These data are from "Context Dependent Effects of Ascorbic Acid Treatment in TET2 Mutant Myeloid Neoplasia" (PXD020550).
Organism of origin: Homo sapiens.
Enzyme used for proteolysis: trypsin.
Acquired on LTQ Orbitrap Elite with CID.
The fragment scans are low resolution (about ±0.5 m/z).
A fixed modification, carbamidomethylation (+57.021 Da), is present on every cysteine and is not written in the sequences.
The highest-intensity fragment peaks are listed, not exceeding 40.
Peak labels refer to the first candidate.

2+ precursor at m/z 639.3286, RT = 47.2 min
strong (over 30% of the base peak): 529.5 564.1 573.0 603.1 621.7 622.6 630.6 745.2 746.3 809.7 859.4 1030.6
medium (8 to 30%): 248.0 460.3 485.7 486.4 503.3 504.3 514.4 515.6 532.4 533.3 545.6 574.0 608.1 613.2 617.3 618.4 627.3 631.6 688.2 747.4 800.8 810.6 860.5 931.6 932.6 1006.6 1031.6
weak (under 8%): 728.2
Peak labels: y2 +ND at 248.0, y4 +RV at 503.3, y5 +N at 617.3, y6 +E at 746.3, y7 +L at 859.4, y8 +F at 1006.6, b5 at 532.4, b8 +ENR at 931.6, b9 +V at 1030.6, b10^2 +N at 573.0, y6-H2O at 728.2, b5-H2O at 514.4, parent-H2O^2 at 630.6, y5+i at 618.4, y6+i at 747.4, y7+i at 860.5, b8+i at 932.6, b9+i at 1031.6
Peptide candidates:
1. LGTFLENRVND [99%]
Modifications: none
Elemental formula: C55H88N16O19
Intensity explained: 52%
Cleavages seen: 8 of 10
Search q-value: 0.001
From protein: Histone acetyltransferase p300 (EP300, Q09472)
Residues: 1298-1308
Peptide ends: one end was not made by the enzyme
Order not shown by the fragments: L1-T3